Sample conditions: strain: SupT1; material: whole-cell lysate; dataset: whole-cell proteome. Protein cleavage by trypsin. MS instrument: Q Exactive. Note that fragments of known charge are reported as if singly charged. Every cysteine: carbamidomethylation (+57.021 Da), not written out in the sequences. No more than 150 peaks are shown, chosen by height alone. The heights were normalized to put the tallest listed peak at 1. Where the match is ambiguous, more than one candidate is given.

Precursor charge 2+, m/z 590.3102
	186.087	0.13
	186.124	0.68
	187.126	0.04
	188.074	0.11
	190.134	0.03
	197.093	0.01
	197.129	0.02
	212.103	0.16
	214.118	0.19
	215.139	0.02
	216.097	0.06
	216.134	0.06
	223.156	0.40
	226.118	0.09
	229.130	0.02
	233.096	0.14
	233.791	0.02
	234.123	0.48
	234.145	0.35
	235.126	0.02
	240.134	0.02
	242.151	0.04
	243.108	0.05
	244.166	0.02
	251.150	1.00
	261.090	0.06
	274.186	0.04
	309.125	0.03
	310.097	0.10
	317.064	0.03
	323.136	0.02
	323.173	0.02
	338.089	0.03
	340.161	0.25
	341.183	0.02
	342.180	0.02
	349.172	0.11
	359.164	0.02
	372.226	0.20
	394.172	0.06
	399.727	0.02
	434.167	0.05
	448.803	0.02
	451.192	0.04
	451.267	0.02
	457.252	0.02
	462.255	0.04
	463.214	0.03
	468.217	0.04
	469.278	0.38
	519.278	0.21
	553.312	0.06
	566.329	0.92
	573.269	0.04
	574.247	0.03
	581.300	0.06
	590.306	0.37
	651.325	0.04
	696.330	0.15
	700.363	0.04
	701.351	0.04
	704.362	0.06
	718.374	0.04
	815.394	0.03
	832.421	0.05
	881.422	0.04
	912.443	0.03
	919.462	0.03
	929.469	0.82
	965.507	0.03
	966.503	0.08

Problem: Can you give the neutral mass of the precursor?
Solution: 1178.606 Da; that is (m/z − 1.00728) times 2.

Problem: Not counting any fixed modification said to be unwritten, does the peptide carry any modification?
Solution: No, none.

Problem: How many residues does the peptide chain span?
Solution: 11 amino acid residues.

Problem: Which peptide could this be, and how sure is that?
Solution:
1. LHPNQAGLDSK 99%

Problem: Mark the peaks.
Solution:
* 216.134 = y2-H2O
* 223.156 = a2
* 234.145 = y2
* 242.151 = internal AGL
* 251.150 = b2
* 340.161 = internal PNQ
* 349.172 = y3
* 468.217 = internal PNQAG
* 519.278 = y5
* 581.300 = p-H2O^2
* 590.306 = p^2
* 701.351 = y7-NH3
* 815.394 = y8-NH3
* 832.421 = y8
* 912.443 = y9-NH3
* 929.469 = y9

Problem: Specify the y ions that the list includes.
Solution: y2, y3, y5, y8 and y9.

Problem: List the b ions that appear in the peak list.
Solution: b2.

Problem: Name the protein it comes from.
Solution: Protein THEMIS (THEMIS, Q8N1K5), residues 596 to 606.